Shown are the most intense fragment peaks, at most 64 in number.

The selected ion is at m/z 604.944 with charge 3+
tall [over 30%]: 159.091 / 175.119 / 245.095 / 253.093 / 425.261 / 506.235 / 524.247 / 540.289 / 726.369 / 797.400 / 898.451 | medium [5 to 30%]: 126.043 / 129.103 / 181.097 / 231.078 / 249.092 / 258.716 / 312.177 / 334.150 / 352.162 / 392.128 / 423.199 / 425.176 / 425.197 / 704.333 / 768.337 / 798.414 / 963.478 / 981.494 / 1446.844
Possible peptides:
1. HDVATPM(ox)M(ox)TAWDLHR 0.99
Mods: oxidation on M7 and oxidation on M8 | Chemical formula: C77H117N23O24S2 | Explained intensity: 90% | Backbone bonds with an ion: 12 of 14 | Order not fixed by the main ion series: H1-D2, P6-M7
Fragment matches: imm W = 159.09, y1+ = 175.12, int M(ox)T-H2O = 231.08, int PM(ox) = 245.10, int M(ox)T = 249.09, b2+ = 253.09, y2+ = 312.18, b3-H2O+ = 334.15, b3+ = 352.16, int PM(ox)M(ox) = 392.13, b4+ = 423.20, y3+ = 425.26, b5-H2O+ = 506.24, b5+ = 524.25, y4+ = 540.29, b7-CH4SO+ = 704.33, y5+ = 726.37, b7+ = 768.34, y6+ = 797.40, y7+ = 898.45, y8-CH4SO+ = 981.49

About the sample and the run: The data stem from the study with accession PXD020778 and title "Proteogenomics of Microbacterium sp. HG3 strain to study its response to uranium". Sample from Microbacterium sp. Sample conditions: strain: HG3. Peptides were generated by digestion with trypsin. Tandem mass spectra were obtained on Q Exactive HF.